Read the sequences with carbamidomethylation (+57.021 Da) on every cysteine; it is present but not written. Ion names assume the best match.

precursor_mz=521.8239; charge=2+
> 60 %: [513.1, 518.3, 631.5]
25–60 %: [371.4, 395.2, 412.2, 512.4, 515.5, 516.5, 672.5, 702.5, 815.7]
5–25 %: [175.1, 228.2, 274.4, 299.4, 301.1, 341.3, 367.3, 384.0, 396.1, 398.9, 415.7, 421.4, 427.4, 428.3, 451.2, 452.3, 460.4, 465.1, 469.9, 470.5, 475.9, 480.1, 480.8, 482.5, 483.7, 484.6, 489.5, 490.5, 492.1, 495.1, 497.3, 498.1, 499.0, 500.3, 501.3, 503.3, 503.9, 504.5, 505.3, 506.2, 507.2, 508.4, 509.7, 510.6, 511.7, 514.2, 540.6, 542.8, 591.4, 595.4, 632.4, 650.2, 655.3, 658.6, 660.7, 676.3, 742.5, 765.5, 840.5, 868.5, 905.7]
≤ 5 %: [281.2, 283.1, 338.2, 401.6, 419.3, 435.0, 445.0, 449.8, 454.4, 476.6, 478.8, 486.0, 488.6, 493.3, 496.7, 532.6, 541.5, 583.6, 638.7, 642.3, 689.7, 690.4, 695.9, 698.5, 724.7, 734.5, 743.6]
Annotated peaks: y1 = 175.1; y2 = 274.4; y3 = 371.4; y4 = 518.3; y5 = 631.5; y6 = 702.5; y7 = 815.7; b2 = 228.2; b3 = 341.3; b4 = 412.2; b6 = 672.5; precursor-18^2 = 513.1; y5 isotope = 632.4
Candidate: LNLALFPVR
P(correct): 0.50
Alternatives: LNIALFPVR (prob. 0.50)
Observed mass: 1041.633 Da

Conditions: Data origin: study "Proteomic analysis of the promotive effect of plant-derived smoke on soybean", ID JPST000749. The study uses proteomics to examine how plant-derived smoke promotes the growth of soybean. Conditions of this sample: organism: Glycine max (soybean). enzyme=trypsin. Analysis was carried out on LTQ Orbitrap. The fragment scans are low resolution (about ±0.5 m/z).